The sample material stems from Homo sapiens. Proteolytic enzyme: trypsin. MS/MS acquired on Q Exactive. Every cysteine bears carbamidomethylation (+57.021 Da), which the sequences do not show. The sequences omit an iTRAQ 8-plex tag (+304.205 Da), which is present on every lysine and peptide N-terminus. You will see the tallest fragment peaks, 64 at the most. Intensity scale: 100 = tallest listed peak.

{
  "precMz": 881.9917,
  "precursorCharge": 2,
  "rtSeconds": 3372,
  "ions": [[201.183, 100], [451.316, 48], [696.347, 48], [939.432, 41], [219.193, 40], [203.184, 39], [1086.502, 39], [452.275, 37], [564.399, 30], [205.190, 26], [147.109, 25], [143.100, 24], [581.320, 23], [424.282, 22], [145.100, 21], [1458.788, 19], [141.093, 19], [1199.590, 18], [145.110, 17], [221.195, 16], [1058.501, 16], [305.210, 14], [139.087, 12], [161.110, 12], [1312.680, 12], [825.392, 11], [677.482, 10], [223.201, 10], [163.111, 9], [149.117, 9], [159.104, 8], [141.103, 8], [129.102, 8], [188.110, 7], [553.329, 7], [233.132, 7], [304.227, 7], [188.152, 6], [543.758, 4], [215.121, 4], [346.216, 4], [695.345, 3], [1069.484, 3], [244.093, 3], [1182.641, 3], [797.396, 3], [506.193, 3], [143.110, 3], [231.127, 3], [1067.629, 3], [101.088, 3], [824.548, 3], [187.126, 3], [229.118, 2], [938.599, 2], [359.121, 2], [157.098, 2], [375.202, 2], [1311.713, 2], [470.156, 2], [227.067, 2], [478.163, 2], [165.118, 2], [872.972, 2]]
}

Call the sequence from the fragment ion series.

Taking the precursor at m/z 881.9917 with its charge of 2+, we get a neutral mass of 1761.969 Da.

From a start of water plus a proton (19.018), the y ions read from the C-terminal end:
y1 451.316: +432.298 = K(+304.21)
y2 564.399: +113.083 = L/I
y3 677.482: +113.083 = L/I
y4 824.548: +147.066 = F
y5 938.599: +114.051 = N
y6 1067.629: +129.030 = E
y8 1311.713: +244.084 = possibly D + E, or M(+15.99) + P
Subtract the last y ion from the whole peptide (MH+): 451.26 = F with the terminal +304.21

b series, N-terminal residue first, counted from a proton (1.007):
b1 452.275: +451.268 = F with the terminal +304.21
b2 581.320: +129.045 = E
b3 696.347: +115.027 = D
b4 825.392: +129.045 = E
b5 939.432: +114.040 = N
b6 1086.502: +147.070 = F
b7 1199.590: +113.088 = L/I
b8 1312.680: +113.090 = L/I
Delta (MH+ - H2O - last b): 432.29 = K(+304.21)

The matching peptide is FEDENFILK; 1761.976 Da is its calculated mass. Note that the steps do not separate L from I.

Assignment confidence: firm
Fragment matches: 244.09 int. EN, 305.21 cleaved tag, 359.12 int. DEN, 375.20 int. NFI, 424.28 a1, 451.32 y1, 452.28 b1, 553.33 a2, 564.40 y2, 581.32 b2, 677.48 y3, 696.35 b3, 797.40 a4, 824.55 y4, 825.39 b4, 938.60 y5, 939.43 b5, 1058.50 a6, 1067.63 y6, 1069.48 b6-NH3, 1086.50 b6, 1199.59 b7, 1311.71 y8, 1312.68 b8